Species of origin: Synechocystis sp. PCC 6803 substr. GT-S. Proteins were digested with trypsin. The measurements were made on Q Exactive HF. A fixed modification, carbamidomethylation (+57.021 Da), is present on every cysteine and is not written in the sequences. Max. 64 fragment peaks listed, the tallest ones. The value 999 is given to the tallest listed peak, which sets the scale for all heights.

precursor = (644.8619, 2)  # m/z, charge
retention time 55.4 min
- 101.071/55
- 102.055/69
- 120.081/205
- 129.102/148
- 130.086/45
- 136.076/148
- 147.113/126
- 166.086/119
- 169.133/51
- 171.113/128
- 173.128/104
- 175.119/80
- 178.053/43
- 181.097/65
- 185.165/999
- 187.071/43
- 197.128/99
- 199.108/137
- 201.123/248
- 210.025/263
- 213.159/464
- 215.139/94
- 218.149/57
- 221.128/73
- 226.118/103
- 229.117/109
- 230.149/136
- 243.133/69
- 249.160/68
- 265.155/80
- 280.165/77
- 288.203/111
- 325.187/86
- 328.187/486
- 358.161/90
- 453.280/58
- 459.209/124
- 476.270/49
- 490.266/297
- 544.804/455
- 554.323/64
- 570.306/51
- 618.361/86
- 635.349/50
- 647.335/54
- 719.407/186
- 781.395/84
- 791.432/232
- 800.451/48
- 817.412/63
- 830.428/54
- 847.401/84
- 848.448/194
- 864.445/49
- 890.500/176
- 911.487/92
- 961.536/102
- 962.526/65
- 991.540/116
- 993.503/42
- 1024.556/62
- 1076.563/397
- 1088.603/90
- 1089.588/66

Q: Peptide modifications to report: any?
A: No, there is none to report.

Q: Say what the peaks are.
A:
101.071 → Imm-Q
102.055 → Imm-E
120.081 → Imm-F
166.086 → y1
185.165 → a2
201.123 → int DL-CO
213.159 → b2
215.139 → int LE-CO
226.118 → int PQ
229.117 → int DL
230.149 → int TK
243.133 → int LE
265.155 → y2
325.187 → int PQV
328.187 → b3
358.161 → int DLE
453.280 → int KPQV
459.209 → int DLET
490.266 → y4
618.361 → y5
719.407 → y6
848.448 → y7
961.536 → y8
1076.563 → y9

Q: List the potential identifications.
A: {"LVDLETKPQVF": "99%"}

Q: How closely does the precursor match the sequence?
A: Since the calculated m/z is 644.8610, the error works out to +1.4 ppm.

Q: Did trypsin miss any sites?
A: None.

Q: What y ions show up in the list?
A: y1, y2, y4, y5, y6, y7, y8 and y9.

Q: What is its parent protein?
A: ATP synthase subunit beta (atpD, P26527), residues 129 to 139.